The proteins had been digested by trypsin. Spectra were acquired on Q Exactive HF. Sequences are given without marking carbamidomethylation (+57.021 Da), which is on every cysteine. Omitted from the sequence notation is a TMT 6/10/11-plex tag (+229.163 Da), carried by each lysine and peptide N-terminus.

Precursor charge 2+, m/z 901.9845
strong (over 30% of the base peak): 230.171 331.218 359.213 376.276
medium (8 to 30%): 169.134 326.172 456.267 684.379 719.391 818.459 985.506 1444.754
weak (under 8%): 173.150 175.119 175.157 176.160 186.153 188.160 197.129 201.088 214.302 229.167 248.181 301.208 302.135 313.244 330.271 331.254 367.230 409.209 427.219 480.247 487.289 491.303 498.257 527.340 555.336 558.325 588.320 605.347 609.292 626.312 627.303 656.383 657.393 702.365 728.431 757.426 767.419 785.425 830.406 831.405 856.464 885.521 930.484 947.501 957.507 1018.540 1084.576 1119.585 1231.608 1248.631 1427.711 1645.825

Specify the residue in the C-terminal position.
K, that is, lysine.

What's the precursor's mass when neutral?
1801.954 Da, where the mass equals 2 times (m/z − 1.00728).

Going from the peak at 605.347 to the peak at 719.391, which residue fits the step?
The gap is 114.044, which matches asparagine (N), residue mass 114.043.

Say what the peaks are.
376.276 = y1; 491.303 = y2; 605.347 = y3; 719.391 = y4; 818.459 = y5; 947.501 = y6; 1018.540 = y7; 1119.585 = y8; 1248.631 = y9; 1444.754 = y11; 359.213 = b1; 456.267 = b2; 555.336 = b3; 684.379 = b4; 785.425 = b5; 856.464 = b6; 985.506 = b7; 1084.576 = b8; 588.320 = y3-NH3; 702.365 = y4-NH3; 930.484 = y6-NH3; 1231.608 = y9-NH3; 767.419 = b5-H2O; 331.218 = a1; 527.340 = a3; 656.383 = a4; 757.426 = a5; 957.507 = a7; 169.134 = internal PV-CO; 197.129 = internal PV; 201.088 = internal AE; 302.135 = internal ETA; 326.172 = internal PVE; 427.219 = internal PVET; 498.257 = internal PVETA; 627.303 = internal PVETAE; 230.171 = tag ion

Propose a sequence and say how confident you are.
{"EPVETAEVNNDK": 0.99}

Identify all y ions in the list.
y1, y2, y3, y4, y5, y6, y7, y8, y9 and y11.

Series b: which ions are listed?
b1, b2, b3, b4, b5, b6, b7 and b8.